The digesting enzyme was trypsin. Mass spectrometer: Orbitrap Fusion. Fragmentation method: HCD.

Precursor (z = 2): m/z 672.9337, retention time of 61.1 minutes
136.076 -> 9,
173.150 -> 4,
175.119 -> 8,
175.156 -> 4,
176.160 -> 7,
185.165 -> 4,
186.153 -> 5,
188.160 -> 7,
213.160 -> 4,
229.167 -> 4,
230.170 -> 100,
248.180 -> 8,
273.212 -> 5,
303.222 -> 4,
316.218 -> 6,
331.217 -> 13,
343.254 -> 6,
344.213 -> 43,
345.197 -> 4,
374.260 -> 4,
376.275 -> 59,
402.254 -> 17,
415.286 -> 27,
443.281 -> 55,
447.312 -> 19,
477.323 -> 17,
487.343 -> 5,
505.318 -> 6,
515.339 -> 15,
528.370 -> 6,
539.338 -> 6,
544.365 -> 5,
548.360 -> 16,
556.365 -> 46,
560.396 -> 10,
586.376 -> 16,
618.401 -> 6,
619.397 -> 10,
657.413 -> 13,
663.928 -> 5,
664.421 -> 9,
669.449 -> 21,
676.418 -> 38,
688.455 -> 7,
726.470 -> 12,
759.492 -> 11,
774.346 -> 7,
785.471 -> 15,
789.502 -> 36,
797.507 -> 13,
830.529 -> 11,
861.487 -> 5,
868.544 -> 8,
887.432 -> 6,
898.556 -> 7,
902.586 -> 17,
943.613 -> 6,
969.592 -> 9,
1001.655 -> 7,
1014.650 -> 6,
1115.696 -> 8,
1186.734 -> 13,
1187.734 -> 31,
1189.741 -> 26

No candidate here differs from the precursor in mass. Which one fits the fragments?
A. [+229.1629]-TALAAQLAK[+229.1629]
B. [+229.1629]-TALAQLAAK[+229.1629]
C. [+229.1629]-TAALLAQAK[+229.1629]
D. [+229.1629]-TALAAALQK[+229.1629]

Candidate A.

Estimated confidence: almost certain, 99%
Fragment assignments: 230.170 is cleaved tag, 303.222 is a1, 331.217 is b1, 374.260 is a2, 376.275 is y1, 402.254 is b2, 447.312 is y2, 487.343 is a3, 515.339 is b3, 560.396 is y3, 586.376 is b4, 657.413 is b5, 663.928 is precursor-H2O++, 664.421 is precursor-NH3++, 688.455 is y4, 759.492 is y5, 785.471 is b6, 830.529 is y6, 898.556 is b7, 943.613 is y7, 969.592 is b8, 1014.650 is y8